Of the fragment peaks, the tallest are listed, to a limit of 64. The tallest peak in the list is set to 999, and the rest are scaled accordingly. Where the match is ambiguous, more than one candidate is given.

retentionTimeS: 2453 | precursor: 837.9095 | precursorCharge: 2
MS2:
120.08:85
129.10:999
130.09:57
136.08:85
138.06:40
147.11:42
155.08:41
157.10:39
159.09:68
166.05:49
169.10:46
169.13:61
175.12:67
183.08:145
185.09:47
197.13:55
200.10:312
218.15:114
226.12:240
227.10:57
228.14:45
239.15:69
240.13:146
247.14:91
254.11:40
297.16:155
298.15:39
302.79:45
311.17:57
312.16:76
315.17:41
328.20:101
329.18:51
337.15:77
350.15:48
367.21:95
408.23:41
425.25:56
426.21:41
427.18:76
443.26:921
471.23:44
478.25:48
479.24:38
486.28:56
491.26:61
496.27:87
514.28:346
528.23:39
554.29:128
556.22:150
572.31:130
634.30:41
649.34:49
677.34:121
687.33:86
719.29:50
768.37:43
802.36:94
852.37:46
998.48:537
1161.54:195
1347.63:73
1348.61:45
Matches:
1. AQKWYPVDDEPQAK - very high
Elemental formula: C76H111N19O24 | Calculated monoisotopic mass: 1673.8049 Da | Error: -0.3 ppm | Intensity explained: 79% | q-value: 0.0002 | Precursor neutral mass: 1673.804 Da
Annotated peaks:
m/z 129.10: y1-H2O
m/z 130.09: y1-NH3
m/z 136.08: immonium Y
m/z 147.11: y1
m/z 159.09: immonium W
m/z 169.13: int. PV-CO
m/z 183.08: b2-NH3
m/z 197.13: int. PV
m/z 200.10: b2
m/z 218.15: y2
m/z 226.12: int. PQ
m/z 227.10: int. EP
m/z 297.16: int. PQA
m/z 311.17: b3-NH3
m/z 312.16: int. PVD
m/z 328.20: b3
m/z 329.18: y3-NH3
m/z 350.15: int. WY
m/z 425.25: y4-H2O
m/z 427.18: int. PVDD
m/z 443.26: y4
m/z 478.25: int. KWY
m/z 486.28: a4
m/z 496.27: b4-H2O
m/z 514.28: b4
m/z 554.29: y5-H2O
m/z 556.22: int. PVDDE
m/z 572.31: y5
m/z 649.34: a5
m/z 677.34: b5
m/z 687.33: y6
m/z 802.36: y7
m/z 998.48: y9
m/z 1161.54: y10
m/z 1347.63: y11

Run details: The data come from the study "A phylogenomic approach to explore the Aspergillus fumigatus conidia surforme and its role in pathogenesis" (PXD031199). Trypsin shaving of 1e9 conidia for 5 min at 37 C, filtered, acidified, dried; nanoLC (C18, 90 min gradient) on Q Exactive HF, Top15 DDA, positive mode. Sample conditions: material: conidial surface peptides (trypsin shaving); medium: potato dextrose agar. The sample was digested using trypsin. The instrument in this experiment was Q Exactive HF.